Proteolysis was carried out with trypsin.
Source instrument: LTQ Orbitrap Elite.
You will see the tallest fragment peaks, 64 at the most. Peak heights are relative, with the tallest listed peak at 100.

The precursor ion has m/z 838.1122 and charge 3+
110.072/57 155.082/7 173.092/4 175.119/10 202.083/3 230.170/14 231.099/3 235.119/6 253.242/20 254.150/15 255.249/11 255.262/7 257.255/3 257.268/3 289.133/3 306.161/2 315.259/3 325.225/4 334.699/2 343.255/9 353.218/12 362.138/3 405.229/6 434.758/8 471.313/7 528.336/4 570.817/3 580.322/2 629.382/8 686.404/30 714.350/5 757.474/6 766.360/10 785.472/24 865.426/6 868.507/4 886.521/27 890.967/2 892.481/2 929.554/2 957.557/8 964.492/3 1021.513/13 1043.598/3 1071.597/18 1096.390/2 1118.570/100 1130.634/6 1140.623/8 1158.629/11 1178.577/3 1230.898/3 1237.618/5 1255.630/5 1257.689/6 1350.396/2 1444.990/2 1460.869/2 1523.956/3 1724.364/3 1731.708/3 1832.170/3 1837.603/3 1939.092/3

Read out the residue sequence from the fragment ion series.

Precursor (3+) at m/z 838.1122: neutral mass 2511.315 Da.

The y series goes from the C-terminus, and its starting value is water plus a proton (19.018):
y1 175.119: +156.101 = R
y2 306.161: +131.042 = M
y3 405.229: +99.068 = V
y(n) 766.360: +361.131 = a gap (residues unknown)
y(n) 865.426: +99.066 = V
y(n) 964.492: +99.066 = V
y(n) 1021.513: +57.021 = G
y(n) 1118.570: +97.057 = P
y(n) 1255.630: +137.060 = H
The whole peptide (MH+) lies 1256.69 above the last y ion, matching a gap (residues unknown)

Reading from the N-terminal end, the b series starts at a proton (1.007):
b1 343.255: +342.248 = L/I with the terminal +229.16
b2 471.313: +128.058 = Q
b3 528.336: +57.023 = G
b4 629.382: +101.046 = T
b5 686.404: +57.022 = G
b6 785.472: +99.068 = V
b7 886.521: +101.049 = T
b8 957.557: +71.036 = A
b9 1071.597: +114.040 = N
b10 1158.629: +87.032 = S
b11 1257.689: +99.060 = V

Sequence with mass gaps: (tmt)-LQGTGVTANSVHPGVV[361.131]VMR. Any L could be I.

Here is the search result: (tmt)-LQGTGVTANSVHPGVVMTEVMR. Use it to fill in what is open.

- MTE: calculated 361.131, observed 361.131
Its calculated mass is 2511.314 Da, and the precursor gives 2511.315.

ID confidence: 0.99
Annotation: 110.072 (immonium H), 155.082 (int(PG)), 173.092 (int(TA)), 175.119 (y1), 202.083 (int(NS)), 230.170 (cleaved tag), 231.099 (int(TE)), 235.119 (int(HP)), 254.150 (int(PGV)), 289.133 (y2-NH3), 306.161 (y2), 315.259 (a1), 343.255 (b1), 353.218 (int(PGVV)), 362.138 (int(MTE)), 405.229 (y3), 471.313 (b2), 528.336 (b3), 629.382 (b4), 686.404 (b5), 757.474 (a6), 766.360 (y6), 785.472 (b6), 865.426 (y7), 868.507 (b7-H2O), 886.521 (b7), 957.557 (b8), 964.492 (y8), 1021.513 (y9), 1043.598 (a9), 1071.597 (b9), 1118.570 (y10), 1130.634 (a10), 1140.623 (b10-H2O), 1158.629 (b10), 1237.618 (y11-H2O), 1255.630 (y11), 1257.689 (b11)